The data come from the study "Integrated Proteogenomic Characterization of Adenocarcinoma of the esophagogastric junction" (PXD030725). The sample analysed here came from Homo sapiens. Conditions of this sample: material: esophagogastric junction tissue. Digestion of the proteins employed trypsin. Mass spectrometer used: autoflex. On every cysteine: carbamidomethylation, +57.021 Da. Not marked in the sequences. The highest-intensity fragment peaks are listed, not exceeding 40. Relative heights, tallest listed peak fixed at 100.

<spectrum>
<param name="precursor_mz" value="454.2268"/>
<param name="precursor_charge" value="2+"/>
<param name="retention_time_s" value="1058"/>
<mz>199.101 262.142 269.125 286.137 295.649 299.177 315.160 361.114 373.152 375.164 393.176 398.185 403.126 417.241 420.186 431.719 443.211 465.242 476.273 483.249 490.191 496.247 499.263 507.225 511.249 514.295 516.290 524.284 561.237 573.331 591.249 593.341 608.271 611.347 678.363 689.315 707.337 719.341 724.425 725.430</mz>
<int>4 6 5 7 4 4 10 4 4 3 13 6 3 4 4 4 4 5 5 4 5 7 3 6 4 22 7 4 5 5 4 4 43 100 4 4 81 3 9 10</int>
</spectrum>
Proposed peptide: SIVTNMDK
Est. probability: 99%
Mods: none; Error: -9.9 ppm; Matched intensity: 38%; Order taken from the database: S1-I2, D7-K8
Interpreted peaks:
mz,ion
262.142,y2
375.164,y3-H2O
393.176,y3
490.191,y4-NH3
507.225,y4
591.249,y5-NH3
608.271,y5
689.315,y6-H2O
707.337,y6